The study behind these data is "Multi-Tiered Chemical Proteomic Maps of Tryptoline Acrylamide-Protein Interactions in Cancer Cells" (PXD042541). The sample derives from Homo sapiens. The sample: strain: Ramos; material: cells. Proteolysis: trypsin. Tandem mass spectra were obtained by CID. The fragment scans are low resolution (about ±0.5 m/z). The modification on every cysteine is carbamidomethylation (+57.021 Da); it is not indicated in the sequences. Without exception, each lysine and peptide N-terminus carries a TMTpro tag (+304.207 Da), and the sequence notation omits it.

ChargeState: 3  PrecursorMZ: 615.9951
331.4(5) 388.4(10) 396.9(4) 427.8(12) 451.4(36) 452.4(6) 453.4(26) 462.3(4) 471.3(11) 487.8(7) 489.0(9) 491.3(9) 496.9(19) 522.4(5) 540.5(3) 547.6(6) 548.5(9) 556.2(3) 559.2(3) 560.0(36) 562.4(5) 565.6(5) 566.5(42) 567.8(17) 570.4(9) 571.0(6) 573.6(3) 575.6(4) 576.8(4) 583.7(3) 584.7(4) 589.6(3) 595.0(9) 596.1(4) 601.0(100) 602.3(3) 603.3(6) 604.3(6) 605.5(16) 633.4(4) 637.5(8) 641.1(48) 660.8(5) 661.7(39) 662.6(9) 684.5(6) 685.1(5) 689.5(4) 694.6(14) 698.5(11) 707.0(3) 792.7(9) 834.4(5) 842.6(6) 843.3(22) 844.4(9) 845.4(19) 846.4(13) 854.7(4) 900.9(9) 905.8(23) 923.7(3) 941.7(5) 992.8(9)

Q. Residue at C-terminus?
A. That is lysine (K).

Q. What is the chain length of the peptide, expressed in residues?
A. Residues: 11.

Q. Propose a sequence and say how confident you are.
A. DIQMISCGADK
Est. probability: 99%

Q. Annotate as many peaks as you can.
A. [(427.8, "y5^2"), (451.4, "y1"), (452.4, "y1 iso1"), (453.4, "b5^2"), (471.3, "y6^2"), (496.9, "b6^2"), (548.5, "y2-H2O"), (566.5, "y2"), (605.5, "b8^2"), (637.5, "y3"), (641.1, "b9^2"), (661.7, "b3"), (662.6, "b3 iso1"), (694.6, "y4"), (698.5, "b10^2"), (792.7, "b4"), (854.7, "y5"), (905.8, "b5"), (941.7, "y6"), (992.8, "b6")]

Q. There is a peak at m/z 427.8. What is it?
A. The peak at m/z 427.8 is y5^2: the last 5 residues (CGADK), charge 2+.

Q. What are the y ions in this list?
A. y1, y2, y3, y4, y5 and y6.